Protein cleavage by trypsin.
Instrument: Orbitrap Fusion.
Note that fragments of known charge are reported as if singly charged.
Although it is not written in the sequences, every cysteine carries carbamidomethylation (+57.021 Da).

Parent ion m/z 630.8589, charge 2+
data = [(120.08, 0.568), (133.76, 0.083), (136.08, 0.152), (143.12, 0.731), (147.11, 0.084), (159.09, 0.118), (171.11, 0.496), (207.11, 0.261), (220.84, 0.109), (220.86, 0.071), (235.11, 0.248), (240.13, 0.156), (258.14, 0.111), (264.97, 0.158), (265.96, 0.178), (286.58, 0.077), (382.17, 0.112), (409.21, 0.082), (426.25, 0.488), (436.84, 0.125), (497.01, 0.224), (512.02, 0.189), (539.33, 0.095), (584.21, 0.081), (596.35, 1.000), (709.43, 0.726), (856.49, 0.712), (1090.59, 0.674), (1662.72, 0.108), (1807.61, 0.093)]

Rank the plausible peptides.
AVSFFLGLPGPR, firm, 99%

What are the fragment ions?
F immonium (120.08) | a2 (143.12) | b2 (171.11) | int(SF-CO) (207.11) | int(SF) (235.11) | b3-H2O (240.13) | b3 (258.14) | int(SFF) (382.17) | y4 (426.25) | y5 (539.33) | y6 (596.35) | y7 (709.43) | y8 (856.49) | y10 (1090.59)

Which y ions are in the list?
y4, y5, y6, y7, y8 and y10.

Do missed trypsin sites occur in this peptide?
The peptide contains none.